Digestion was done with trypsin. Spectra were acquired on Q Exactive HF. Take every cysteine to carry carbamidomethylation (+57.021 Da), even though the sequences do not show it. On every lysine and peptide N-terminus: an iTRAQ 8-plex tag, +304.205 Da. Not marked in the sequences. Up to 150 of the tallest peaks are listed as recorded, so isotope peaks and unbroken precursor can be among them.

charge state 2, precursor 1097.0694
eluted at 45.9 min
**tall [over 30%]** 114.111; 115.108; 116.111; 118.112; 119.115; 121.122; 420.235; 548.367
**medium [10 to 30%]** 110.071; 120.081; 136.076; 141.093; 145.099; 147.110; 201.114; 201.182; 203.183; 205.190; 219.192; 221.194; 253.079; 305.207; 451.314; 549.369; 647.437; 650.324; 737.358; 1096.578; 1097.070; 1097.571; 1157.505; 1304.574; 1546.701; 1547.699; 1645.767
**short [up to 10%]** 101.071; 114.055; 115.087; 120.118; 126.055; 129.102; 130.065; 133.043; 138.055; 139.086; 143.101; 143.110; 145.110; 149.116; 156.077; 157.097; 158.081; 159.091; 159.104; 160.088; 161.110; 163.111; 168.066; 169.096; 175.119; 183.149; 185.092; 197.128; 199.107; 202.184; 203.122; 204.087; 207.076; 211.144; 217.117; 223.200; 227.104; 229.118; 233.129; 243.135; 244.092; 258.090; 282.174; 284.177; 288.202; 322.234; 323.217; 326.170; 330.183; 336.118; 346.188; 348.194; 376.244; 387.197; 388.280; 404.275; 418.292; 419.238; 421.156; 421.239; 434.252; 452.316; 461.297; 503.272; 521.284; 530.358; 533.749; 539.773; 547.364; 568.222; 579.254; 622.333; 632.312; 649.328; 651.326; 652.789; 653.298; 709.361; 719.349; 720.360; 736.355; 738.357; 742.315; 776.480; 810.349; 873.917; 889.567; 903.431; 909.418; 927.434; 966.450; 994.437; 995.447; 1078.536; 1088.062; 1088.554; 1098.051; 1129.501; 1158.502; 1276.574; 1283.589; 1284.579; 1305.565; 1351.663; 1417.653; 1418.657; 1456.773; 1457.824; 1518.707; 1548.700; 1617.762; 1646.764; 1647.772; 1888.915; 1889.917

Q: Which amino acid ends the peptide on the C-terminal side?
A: Lysine (K).

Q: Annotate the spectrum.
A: 114.111 = reporter ion | 115.108 = reporter ion | 116.111 = reporter ion | 118.112 = reporter ion | 119.115 = reporter ion | 120.118 = reporter ion | 121.122 = reporter ion | 133.043 = C(cam) immonium | 136.076 = Y immonium | 157.097 = SP-28 internal | 185.092 = SP internal | 197.128 = VP internal | 229.118 = EV internal | 243.135 = LE internal | 258.090 = PC internal | 326.170 = EVP internal | 420.235 = b1 | 421.239 = b1 13C | 451.314 = y1 | 452.316 = y1 13C | 503.272 = b2-18 | 521.284 = b2 | 530.358 = y2-18 | 548.367 = y2 | 549.369 = y2 13C | 568.222 = PCYF internal | 622.333 = a3 | 632.312 = b3-18 | 647.437 = y3 | 650.324 = b3 | 651.326 = b3 13C | 709.361 = a4 | 719.349 = b4-18 | 737.358 = b4 | 738.357 = b4 13C | 776.480 = y4 | 810.349 = PCYFLE internal | 889.567 = y5 | 966.450 = a6 | 994.437 = b6 | 995.447 = b6 13C | 1088.062 = precursor-18^2 | 1088.554 = precursor-18^2 13C | 1097.070 = precursor^2 | 1097.571 = precursor^2 13C | 1129.501 = a7 | 1157.505 = b7 | 1158.502 = b7 13C | 1276.574 = a8 | 1304.574 = b8 | 1417.653 = b9 | 1418.657 = b9 13C | 1456.773 = y9 | 1518.707 = a10 | 1546.701 = b10 | 1547.699 = b10 13C | 1548.700 = b10 13C2 | 1617.762 = a11 | 1645.767 = b11 | 1646.764 = b11 13C | 1647.772 = b11 13C2

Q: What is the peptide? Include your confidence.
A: DTESPCYFLEVPK 0.99